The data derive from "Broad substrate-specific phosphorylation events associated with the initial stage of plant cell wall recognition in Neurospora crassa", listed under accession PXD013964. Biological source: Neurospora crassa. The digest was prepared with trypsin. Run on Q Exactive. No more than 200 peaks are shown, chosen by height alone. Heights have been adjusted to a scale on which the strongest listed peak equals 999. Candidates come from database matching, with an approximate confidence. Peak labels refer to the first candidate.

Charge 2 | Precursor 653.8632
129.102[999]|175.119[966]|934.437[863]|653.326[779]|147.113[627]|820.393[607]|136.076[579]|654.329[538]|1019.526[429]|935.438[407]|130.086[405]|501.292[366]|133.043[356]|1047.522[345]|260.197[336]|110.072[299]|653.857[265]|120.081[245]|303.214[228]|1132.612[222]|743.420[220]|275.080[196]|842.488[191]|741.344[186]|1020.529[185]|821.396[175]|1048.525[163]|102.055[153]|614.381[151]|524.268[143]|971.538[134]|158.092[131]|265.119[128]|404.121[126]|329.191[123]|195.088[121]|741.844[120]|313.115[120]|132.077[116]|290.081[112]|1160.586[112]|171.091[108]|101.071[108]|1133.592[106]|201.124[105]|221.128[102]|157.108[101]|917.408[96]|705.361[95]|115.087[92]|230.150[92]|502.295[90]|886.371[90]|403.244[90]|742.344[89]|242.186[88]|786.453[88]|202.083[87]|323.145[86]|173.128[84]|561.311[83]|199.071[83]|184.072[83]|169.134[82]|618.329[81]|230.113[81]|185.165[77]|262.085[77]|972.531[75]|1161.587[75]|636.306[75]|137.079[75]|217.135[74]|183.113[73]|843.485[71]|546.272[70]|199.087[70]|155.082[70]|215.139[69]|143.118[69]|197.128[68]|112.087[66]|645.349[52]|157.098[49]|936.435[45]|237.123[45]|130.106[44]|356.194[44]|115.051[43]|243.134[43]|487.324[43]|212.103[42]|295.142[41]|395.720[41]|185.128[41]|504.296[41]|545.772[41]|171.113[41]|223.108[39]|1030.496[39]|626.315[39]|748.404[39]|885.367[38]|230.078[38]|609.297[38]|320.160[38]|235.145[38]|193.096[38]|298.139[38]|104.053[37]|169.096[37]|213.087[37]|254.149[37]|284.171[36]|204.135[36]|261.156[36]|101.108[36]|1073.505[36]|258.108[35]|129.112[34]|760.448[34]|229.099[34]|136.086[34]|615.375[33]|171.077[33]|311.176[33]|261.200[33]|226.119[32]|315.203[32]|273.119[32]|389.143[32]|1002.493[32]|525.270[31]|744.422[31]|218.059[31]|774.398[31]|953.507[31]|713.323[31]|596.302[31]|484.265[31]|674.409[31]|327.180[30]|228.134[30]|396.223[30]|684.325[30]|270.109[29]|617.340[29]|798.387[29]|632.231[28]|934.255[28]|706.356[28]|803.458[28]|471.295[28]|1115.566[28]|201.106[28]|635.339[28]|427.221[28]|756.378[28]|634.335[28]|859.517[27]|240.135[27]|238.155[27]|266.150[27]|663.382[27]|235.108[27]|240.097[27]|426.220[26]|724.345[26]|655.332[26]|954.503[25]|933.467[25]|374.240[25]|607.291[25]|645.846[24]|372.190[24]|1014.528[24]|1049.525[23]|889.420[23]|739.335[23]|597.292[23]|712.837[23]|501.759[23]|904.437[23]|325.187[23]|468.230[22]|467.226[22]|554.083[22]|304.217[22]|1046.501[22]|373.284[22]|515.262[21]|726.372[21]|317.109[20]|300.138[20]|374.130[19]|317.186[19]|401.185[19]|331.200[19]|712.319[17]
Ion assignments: 147.113: y1 +K | 260.197: y2 +L | 373.284: y3 +L | 487.324: y4 +N | 403.244: b3 +RFV | 504.296: b4 +T | 561.311: b5 +G | 618.329: b6 +G | 705.361: b7 +S | 820.393: b8 +D | 934.437: b9 +N | 1047.522: b10 +L | 524.268: b10++ | 129.102: y1-H2O | 130.086: y1-NH3 | 242.186: y2-H2O | 1132.612: y11-H2O | 1133.592: y11-NH3 | 917.408: b9-NH3 | 1030.496: b10-NH3 | 515.262: b10-H2O++ | 129.112: a1 | 1019.526: a10 | 645.349: prec-NH3++ | 653.857: prec++ | 184.072: int GGS-H2O | 202.083: int GGS | 317.109: int SDN | 374.130: int GSDN | 101.108: Imm-K | 112.087: Imm-R-NH3 | 120.081: Imm-F | 130.106: y1-H2O 13C | 261.200: y2 13C | 645.846: prec-NH3++ 13C | 821.396: b8 13C | 935.438: b9 13C | 936.435: b9 13C2 | 1020.529: a10 13C | 1048.525: b10 13C | 1049.525: b10 13C2
Plausible peptides: {"RFVTGGSDNLLK": 0.99}
Calculated mass: 1305.7041 Da
Error: +5.9 ppm
Bonds covered: 9 of 11
Protein's organism: Neurospora crassa